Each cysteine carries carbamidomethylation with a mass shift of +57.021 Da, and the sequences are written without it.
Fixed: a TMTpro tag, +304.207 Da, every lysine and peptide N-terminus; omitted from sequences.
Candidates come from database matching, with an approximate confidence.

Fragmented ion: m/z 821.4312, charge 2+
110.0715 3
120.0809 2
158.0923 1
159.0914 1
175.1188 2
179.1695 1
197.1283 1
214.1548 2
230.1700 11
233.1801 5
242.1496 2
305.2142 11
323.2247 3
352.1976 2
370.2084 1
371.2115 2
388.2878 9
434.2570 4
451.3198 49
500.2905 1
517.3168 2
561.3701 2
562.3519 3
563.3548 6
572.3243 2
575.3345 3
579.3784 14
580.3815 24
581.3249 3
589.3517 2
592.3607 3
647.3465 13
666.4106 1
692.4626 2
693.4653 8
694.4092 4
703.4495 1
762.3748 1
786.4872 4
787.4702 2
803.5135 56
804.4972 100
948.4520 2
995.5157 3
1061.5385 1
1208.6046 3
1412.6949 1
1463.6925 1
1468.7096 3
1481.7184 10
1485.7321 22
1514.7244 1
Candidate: EFIWN(deam)TLNSGR
Conf.: 90%
Could also be: n/a
Explained intensity: 13%; Stretches of unproven order: T6-G10
Peak identities: {"y(6)": 647.3465, "cleaved tag": 305.2142, "b(1)": 434.2570, "b(3)": 694.4092, "y(10)": 1208.6046, "b(5)": 995.5157, "b(2)": 581.3249, "y(1)": 175.1188, "y(8)": 948.4520, "Imm-F": 120.0809, "y(9)": 1061.5385, "y(7)": 762.3748, "y(1)-17": 158.0923, "a(3)": 666.4106, "Imm-W": 159.0914}

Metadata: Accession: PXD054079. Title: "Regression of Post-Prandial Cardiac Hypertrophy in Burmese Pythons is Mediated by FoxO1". Sample origin: Python bivittatus. Cleavage enzyme: trypsin. Data were collected on Q Exactive HF-X. The peak lists were processed by MaxQuant, which moves fragments of known charge to their 1+ m/z.